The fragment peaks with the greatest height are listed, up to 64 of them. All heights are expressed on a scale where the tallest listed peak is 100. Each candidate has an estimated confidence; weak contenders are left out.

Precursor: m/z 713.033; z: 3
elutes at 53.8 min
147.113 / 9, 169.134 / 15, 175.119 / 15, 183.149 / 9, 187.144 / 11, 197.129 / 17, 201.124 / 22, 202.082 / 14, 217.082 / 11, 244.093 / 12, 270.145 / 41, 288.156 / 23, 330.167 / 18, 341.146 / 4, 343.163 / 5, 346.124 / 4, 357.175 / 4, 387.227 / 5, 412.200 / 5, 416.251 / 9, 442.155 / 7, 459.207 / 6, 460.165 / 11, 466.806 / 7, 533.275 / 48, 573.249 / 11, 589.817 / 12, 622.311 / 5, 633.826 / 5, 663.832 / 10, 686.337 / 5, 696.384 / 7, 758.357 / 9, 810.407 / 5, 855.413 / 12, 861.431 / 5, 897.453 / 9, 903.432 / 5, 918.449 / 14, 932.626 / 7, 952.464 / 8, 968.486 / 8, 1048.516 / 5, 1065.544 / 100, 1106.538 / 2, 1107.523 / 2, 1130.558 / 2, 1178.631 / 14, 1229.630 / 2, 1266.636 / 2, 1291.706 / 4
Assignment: SSLVNESEIIPASNGHEVVR
Reliability: 99%
Other candidates: -
Modified residues: none | Elemental formula: C90H149N27O33 | Theoretical neutral mass: 2136.0811 Da | Bond coverage: 9 of 19 | Species: Mus musculus | Precursor neutral mass: 2136.077 Da | Order not shown by the fragments: S1-L3, N5-E8, S13-N14, G15-V19
Annotation:
175.12	y1
696.38	y6
897.45	y8
968.49	y9
1065.54	y10
533.28	y10^2
1178.63	y11
589.82	y11^2
1291.71	y12
288.16	b3
387.23	b4
1048.52	y10-NH3
270.15	b3-H2O
201.12	SL internal
202.08	SN internal
217.08	ES internal
244.09	NE internal
330.17	SEI internal
343.16	VNE internal
346.12	ESE internal
459.21	ESEI internal
460.17	NESE internal

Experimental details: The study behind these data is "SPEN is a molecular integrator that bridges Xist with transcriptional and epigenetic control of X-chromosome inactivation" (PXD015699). In terms of species, the sample is from Mus musculus. Conditions of this sample: material: nuclear extract; extract: GFP-trap immunoprecipitate. enzyme=trypsin. Acquisition: HCD on Q Exactive HF-X.